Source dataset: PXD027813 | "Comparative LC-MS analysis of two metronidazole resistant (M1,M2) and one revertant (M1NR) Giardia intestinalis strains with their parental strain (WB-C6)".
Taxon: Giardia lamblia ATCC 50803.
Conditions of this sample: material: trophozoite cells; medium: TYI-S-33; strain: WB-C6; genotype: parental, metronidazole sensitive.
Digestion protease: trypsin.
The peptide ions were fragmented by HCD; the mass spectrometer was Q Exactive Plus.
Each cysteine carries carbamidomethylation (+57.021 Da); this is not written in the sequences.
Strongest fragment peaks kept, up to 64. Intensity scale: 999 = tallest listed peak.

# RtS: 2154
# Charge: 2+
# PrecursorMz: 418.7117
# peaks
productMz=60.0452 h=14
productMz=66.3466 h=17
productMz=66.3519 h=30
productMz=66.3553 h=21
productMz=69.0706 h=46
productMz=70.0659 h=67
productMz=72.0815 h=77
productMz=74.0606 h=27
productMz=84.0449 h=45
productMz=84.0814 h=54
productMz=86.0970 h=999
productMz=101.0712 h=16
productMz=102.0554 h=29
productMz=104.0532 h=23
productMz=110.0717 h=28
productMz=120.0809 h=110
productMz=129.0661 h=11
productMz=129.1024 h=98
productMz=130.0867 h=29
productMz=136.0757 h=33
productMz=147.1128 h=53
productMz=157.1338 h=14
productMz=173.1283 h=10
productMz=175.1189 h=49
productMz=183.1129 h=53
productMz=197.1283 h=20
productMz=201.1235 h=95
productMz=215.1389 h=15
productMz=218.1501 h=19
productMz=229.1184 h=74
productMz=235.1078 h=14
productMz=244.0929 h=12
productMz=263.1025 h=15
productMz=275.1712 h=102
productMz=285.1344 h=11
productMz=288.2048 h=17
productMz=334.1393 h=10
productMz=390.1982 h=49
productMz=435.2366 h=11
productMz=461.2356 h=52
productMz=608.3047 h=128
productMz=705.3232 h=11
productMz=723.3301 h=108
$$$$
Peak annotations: 84.0814 -> immonium K-NH3 | 86.0970 -> immonium L/I | 101.0712 -> internal GA-CO | 120.0809 -> immonium F | 129.0661 -> internal GA | 129.1024 -> y1-H2O | 130.0867 -> y1-NH3 | 147.1128 -> y1 | 201.1235 -> a2 | 218.1501 -> y2 | 229.1184 -> b2 | 235.1078 -> internal DF-CO | 244.0929 -> internal ADG | 263.1025 -> internal DF | 275.1712 -> y3 | 334.1393 -> internal DFA | 390.1982 -> y4 | 461.2356 -> y5 | 608.3047 -> y6 | 705.3232 -> y7-H2O | 723.3301 -> y7
Putative peptide: IDFADGAK
Conf.: high
Other possibilities: n/a
Modifications: none
Elemental formula: C37H57N9O13
Monoisotopic mass: 835.4076 Da
Source protein: Ankyrin repeat protein 1 (GL50803_007268, A8B3N5)
Residues: 75-82
Species: Giardia intestinalis
Precursor neutral mass: 835.409 Da
Order not fixed by the main ion series: none